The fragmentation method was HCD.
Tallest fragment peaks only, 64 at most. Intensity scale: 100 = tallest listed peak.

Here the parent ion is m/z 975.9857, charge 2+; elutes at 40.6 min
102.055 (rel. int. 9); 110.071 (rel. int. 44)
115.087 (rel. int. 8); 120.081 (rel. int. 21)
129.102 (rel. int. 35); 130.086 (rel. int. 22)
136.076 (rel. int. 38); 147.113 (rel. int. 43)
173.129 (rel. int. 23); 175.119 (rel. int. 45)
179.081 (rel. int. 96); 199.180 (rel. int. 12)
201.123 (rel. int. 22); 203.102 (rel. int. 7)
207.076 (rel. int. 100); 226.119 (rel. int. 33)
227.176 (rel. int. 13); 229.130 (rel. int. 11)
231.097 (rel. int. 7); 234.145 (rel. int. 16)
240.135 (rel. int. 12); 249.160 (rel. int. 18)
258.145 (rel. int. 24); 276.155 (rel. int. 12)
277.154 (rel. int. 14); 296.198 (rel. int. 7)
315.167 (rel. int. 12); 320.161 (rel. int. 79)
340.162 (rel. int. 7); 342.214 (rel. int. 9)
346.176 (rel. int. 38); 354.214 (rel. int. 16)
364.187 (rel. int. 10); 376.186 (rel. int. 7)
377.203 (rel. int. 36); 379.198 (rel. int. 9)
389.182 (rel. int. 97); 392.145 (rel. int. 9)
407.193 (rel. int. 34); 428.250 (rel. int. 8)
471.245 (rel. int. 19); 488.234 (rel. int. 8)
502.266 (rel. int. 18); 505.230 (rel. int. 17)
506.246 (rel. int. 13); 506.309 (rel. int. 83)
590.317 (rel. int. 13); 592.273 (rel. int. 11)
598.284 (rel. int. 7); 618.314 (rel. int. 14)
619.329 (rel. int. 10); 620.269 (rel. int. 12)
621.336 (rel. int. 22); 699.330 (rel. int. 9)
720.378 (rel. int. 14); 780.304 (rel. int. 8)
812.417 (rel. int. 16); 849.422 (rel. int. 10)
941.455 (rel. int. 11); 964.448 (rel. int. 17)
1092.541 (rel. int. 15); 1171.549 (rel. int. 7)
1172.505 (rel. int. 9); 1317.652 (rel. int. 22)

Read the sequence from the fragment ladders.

The 2+ precursor ion, m/z 975.9857, has neutral mass 1949.957 Da.

y series | from C-terminus | start H2O + H+ (19.018):
y1 147.113: +128.095 = K
y2 276.155: +129.042 = E
y3 377.203: +101.048 = T
y4 506.246: +129.043 = E
y5 619.329: +113.083 = L/I
y6 720.378: +101.049 = T
y7 849.422: +129.044 = E
y8 964.448: +115.026 = D
y9 1092.541: +128.093 = K
y11 1317.652: +225.111 = tentatively P + Q, order unknown
From the end of the y ladder to the whole peptide (MH+): 633.31 = a gap that this step does not resolve

Reading from the N-terminal end, the b series starts at a proton (1.007):
b1 207.076: +206.069 = Y with the terminal +43.01
b2 320.161: +113.085 = L/I
b3 407.193: +87.032 = S

From b 407.193, y 1317.652 and the neutral mass: 227.13 = tentatively A + R, or L/I + N, or Q + V, order unknown

Putting the steps together: [Carbamyl]-YLS[227.13][225.111]KDETLETEK. This is not a full sequence. Leu and Ile weigh the same, so both are written L.

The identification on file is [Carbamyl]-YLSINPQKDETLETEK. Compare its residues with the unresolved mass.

IN weighs 227.127, for the gap of 227.13.
PQ weighs 225.111, for the gap of 225.111.
Total: 1949.958 Da calculated, 1949.957 Da from the precursor.

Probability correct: 99%
Fragment annotation: [(207.076, "b1"), (389.182, "b3-H2O"), (179.081, "a1"), (320.161, "b2"), (147.113, "y1"), (136.076, "immonium Y"), (377.203, "y3"), (129.102, "y1-H2O"), (407.193, "b3"), (226.119, "internal PQ"), (258.145, "y2-H2O"), (173.129, "internal LS-CO"), (130.086, "y1-NH3"), (201.123, "internal LS"), (1317.652, "y11"), (502.266, "b4-H2O"), (964.448, "y8"), (354.214, "internal PQK"), (1092.541, "y9"), (720.378, "y6"), (506.246, "y4"), (276.155, "y2"), (315.167, "internal SIN"), (849.422, "y7"), (619.329, "y5"), (699.330, "internal PQKDET"), (102.055, "immonium E"), (379.198, "a3"), (488.234, "y4-H2O"), (428.250, "internal LSIN"), (203.102, "internal ET-CO"), (231.097, "internal ET"), (340.162, "internal NPQ"), (598.284, "internal PQKDE")]